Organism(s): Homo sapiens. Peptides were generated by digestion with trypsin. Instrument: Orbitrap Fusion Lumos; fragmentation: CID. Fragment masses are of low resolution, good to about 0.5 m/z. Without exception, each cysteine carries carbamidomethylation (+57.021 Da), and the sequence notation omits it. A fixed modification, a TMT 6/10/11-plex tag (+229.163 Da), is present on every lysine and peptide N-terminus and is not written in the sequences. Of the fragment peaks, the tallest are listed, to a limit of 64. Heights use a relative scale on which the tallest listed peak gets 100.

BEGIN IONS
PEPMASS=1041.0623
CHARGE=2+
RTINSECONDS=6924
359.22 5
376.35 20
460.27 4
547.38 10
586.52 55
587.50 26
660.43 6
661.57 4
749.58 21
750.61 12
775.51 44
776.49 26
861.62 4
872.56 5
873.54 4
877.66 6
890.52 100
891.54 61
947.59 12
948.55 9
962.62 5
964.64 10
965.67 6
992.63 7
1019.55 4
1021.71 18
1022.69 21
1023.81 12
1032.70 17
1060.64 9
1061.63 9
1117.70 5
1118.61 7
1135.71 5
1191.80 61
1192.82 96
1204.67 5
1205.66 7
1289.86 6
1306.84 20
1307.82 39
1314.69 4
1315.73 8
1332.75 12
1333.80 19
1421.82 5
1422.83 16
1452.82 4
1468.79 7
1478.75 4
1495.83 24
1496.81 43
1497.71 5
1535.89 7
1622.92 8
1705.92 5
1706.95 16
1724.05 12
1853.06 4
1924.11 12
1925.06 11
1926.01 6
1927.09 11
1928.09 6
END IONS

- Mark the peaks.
  376.35 y_1, 586.52 y_3, 749.58 y_4, 877.66 y_5, 964.64 y_6, 1021.71 y_7, 1191.80 y_9, 1306.84 y_10, 1421.82 y_11, 359.22 b_1, 460.27 b_2, 547.38 b_3, 660.43 b_4, 775.51 b_5, 890.52 b_6, 947.59 b_7, 1060.64 b_8, 1204.67 b_10, 1332.75 b_11, 1495.83 b_12, 1705.92 b_14, 1289.86 y_10-NH3, 872.56 b_6-H2O, 1314.69 b_11-H2O, 1315.73 b_11-NH3, 1478.75 b_12-NH3, 587.50 y_3 isotope, 750.61 y_4 isotope, 776.49 b_5 isotope, 891.54 b_6 isotope, 948.55 b_7 isotope, 965.67 y_6 isotope

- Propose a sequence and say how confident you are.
  1. ETSIDDGLGSQYPLK, probability 0.99

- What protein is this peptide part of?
  Nuclear factor of activated T-cells, cytoplasmic 3 (NFATC3, Q12968), residues 370 to 384.

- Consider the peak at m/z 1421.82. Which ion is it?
  Ion: y_11. m/z: 1421.82. Corresponds to the last 11 residues (DDGLGSQYPLK), charge 1+.

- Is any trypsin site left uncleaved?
  Count: 0.